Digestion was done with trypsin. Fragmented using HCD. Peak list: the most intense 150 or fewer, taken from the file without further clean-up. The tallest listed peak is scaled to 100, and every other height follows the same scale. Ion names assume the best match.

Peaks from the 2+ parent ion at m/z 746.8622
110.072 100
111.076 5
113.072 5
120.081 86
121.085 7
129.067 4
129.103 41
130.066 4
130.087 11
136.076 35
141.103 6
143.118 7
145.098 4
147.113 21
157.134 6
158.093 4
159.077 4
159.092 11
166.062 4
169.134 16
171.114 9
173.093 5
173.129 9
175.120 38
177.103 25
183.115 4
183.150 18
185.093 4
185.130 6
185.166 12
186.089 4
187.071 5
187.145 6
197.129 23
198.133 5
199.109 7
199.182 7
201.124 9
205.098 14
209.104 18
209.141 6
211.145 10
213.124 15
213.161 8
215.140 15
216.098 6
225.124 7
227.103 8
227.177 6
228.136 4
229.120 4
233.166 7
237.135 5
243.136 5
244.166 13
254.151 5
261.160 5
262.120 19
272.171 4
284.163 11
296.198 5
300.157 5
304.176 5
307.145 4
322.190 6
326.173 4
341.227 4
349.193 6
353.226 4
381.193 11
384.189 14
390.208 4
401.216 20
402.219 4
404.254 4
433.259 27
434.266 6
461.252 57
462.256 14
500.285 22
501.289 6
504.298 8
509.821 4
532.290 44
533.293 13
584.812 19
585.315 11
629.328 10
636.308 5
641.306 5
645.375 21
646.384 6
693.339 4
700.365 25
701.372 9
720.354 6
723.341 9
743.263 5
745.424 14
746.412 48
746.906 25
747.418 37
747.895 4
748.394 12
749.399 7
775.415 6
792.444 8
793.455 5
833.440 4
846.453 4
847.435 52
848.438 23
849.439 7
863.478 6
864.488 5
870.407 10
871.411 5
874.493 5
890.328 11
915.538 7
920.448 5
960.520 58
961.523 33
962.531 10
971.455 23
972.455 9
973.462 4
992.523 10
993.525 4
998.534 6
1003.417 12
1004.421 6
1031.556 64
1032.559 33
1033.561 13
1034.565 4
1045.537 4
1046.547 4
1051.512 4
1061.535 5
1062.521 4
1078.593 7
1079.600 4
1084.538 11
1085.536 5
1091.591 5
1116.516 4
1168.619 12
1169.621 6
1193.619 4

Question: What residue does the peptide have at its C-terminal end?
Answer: K = lysine.

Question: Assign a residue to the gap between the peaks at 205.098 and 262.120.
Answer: The gap is 57.022, which matches glycine (G), residue mass 57.021.

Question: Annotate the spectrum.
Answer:
y1	147.11
y3	349.19
y6	636.31
y7	723.34
y8	870.41
y9	971.46
y10	1084.54
b2	205.10
b3	262.12
y1-H2O	129.10
y1-NH3	130.09
a2	177.10
imm(F)	120.08
imm(F) isotope	121.09
y8 isotope	871.41
y9 isotope	972.46
y9 2nd isotope	973.46
y10 isotope	1085.54

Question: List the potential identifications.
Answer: {"GFGFITFSSAEAMK": "very high"}

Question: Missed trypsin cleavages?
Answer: No, none.

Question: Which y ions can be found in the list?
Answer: y1, y3, y6, y7, y8, y9 and y10.

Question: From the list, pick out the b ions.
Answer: b2 and b3.